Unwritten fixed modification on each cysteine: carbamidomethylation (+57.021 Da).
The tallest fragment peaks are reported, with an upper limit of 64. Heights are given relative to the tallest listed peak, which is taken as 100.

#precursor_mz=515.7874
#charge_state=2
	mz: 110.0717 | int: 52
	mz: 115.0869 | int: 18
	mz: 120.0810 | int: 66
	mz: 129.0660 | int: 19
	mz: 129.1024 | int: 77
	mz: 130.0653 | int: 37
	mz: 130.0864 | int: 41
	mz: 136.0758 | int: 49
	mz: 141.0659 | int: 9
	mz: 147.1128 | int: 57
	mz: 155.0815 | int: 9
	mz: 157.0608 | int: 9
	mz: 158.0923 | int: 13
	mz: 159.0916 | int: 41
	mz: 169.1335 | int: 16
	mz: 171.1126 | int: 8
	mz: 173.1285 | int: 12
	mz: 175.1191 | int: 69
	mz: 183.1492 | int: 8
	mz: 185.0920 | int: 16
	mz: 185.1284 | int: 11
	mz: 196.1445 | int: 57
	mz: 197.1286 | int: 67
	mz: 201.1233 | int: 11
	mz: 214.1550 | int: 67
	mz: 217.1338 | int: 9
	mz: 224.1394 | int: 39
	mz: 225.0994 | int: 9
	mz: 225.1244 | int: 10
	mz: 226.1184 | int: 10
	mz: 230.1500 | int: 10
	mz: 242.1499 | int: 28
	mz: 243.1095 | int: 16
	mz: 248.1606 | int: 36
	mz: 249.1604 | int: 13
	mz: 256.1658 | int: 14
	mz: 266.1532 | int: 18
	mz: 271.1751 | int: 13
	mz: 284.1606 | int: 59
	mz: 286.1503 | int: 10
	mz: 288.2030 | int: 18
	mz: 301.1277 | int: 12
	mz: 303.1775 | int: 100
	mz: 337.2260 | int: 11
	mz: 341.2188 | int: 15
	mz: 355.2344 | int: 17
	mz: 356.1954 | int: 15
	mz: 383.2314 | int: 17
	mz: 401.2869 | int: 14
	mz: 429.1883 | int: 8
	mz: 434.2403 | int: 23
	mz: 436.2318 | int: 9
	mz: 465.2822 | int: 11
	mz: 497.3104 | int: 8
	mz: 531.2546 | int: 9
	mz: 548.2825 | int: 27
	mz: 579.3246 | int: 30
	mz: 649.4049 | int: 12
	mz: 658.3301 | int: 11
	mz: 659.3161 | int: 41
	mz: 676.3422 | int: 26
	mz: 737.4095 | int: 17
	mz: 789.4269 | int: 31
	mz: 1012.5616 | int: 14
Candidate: QLIQNWTK
Reliability: 99%
Elemental formula: C47H75N13O13; Calculated mass: 1029.5607 Da; Precursor mass error: -0.5 ppm; Share of listed intensity explained: 41%; Measured neutral mass: 1029.560 Da; Order taken from the database: Q1-L2
Peak assignments:
- 147.11: y1
- 248.16: y2
- 434.24: y3
- 548.28: y4
- 676.34: y5
- 789.43: y6
- 242.15: b2
- 355.23: b3
- 129.10: y1-H2O
- 130.09: y1-NH3
- 230.15: y2-H2O
- 531.25: y4-NH3
- 658.33: y5-H2O
- 659.32: y5-NH3
- 224.14: b2-H2O
- 225.12: b2-NH3
- 337.23: b3-H2O
- 465.28: b4-H2O
- 579.32: b5-H2O
- 214.16: a2
- 356.20: internal-IQN
- 429.19: internal-QNW
- 159.09: W immonium

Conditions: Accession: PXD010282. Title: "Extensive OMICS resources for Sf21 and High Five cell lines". Organisms in this study: Spodoptera frugiperda and Trichoplusia ni. Proteolysis was carried out with trypsin. Fragment peaks have been charge-reduced to 1+ wherever their charge could be determined.